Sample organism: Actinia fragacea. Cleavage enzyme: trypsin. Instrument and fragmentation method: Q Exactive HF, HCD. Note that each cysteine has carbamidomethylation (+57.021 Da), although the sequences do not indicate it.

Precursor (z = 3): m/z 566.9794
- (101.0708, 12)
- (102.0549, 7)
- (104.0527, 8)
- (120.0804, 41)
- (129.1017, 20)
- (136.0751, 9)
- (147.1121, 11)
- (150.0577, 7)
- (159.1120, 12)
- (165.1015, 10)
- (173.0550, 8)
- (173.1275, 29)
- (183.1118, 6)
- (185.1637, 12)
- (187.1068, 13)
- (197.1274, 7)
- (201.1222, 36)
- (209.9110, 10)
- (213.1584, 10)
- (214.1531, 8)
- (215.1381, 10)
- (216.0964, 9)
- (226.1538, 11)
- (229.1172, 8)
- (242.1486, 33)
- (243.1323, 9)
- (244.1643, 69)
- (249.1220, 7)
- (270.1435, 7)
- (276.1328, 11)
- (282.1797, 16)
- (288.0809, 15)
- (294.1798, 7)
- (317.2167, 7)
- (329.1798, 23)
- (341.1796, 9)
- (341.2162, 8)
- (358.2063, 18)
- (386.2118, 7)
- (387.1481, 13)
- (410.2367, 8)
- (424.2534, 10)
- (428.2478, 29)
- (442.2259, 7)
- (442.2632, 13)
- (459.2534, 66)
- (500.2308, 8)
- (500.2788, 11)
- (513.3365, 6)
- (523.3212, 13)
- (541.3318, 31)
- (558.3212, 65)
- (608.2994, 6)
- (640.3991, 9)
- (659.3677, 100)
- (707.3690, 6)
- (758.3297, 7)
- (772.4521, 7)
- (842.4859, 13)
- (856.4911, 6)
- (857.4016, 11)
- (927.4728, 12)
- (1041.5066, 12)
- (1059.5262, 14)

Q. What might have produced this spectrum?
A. VSIQIVGDDLTVTNPK
Conf.: high

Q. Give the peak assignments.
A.
immonium Q	101.0708
y1-H2O	129.1017
y1	147.1121
a2	159.1120
int GD	173.0550
int SI-CO	173.1275
int SI-H2O	183.1118
int IV-CO	185.1637
b2	187.1068
int LT-H2O	197.1274
int SI	201.1222
int IV	213.1584
int IQ-CO	214.1531
int LT	215.1381
int TN	216.0964
y2-H2O	226.1538
int DL	229.1172
int IQ	242.1486
y2	244.1643
b3-H2O	282.1797
int GDD	288.0809
int SIQ	329.1798
y3-NH3	341.1796
int QIV	341.2162
y3	358.2063
int VGDD	387.1481
b4-H2O	410.2367
b4	428.2478
y4-NH3	442.2259
int SIQI	442.2632
y4	459.2534
a5	513.3365
b5-H2O	523.3212
b5	541.3318
y5	558.3212
b6	640.3991
y6	659.3677
y7	772.4521
b9	927.4728
y10-H2O	1041.5066
y10	1059.5262

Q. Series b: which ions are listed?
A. b2, b4, b5, b6 and b9.

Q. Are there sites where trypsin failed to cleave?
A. It has none.

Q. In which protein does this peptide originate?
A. Enolase (LOC116297526, A0A6P8I1G4, Actinia tenebrosa), residues 358 to 373.